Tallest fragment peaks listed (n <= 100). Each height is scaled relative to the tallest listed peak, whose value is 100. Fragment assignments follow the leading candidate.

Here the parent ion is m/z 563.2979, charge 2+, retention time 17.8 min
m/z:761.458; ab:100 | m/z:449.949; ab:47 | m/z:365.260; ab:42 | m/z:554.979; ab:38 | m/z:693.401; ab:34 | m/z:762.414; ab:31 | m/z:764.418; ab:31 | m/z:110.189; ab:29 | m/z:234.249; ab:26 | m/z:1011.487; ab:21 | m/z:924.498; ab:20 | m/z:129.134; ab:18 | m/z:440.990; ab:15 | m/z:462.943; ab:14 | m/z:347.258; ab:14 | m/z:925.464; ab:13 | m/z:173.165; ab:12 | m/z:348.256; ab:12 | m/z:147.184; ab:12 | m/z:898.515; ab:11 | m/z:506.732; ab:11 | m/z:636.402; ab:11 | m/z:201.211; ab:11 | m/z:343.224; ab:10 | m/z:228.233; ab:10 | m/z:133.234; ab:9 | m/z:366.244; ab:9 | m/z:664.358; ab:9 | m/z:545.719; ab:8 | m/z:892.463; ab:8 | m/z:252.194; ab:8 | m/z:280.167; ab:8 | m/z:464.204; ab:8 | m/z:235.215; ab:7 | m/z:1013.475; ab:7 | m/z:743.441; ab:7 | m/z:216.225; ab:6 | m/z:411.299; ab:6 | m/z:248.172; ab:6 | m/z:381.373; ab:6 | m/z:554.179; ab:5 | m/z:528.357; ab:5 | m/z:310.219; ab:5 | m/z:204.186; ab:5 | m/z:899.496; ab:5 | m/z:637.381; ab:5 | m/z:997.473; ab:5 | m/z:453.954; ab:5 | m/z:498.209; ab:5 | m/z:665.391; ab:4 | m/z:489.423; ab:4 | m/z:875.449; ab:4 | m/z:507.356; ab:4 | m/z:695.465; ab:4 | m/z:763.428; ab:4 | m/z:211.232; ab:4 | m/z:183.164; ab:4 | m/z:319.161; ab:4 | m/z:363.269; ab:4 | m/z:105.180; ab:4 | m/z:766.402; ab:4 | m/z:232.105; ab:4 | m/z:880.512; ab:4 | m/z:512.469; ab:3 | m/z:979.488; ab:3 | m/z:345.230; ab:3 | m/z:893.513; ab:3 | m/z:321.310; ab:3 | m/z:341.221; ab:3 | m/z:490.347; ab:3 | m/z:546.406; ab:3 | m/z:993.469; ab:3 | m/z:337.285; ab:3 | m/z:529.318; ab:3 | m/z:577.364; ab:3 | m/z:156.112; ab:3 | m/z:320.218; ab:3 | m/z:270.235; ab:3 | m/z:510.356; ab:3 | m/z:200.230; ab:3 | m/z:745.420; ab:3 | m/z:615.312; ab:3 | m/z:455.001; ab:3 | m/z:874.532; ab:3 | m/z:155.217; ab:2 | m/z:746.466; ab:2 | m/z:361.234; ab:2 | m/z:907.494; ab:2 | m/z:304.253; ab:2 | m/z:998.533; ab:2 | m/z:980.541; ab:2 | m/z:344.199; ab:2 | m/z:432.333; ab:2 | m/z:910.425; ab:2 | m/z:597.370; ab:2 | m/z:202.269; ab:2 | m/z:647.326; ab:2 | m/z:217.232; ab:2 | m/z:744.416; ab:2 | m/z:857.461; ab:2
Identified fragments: [(664.358, "y6"), (892.463, "b8"), (979.488, "b9"), (647.326, "y6-NH3")]
Peptide matches: {"LNHPSLTESK": "90%"}
Modifications: none; Molecular formula: C48H80N14O17; Precursor mass error: -1.2 ppm; Cleavages seen: 3 of 9; Order not shown by the fragments: L1-P4, S5-E8

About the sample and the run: Conditions of this sample: run type: standard. Note that fragmentation was by HCD. Sample: chemically synthesised peptides.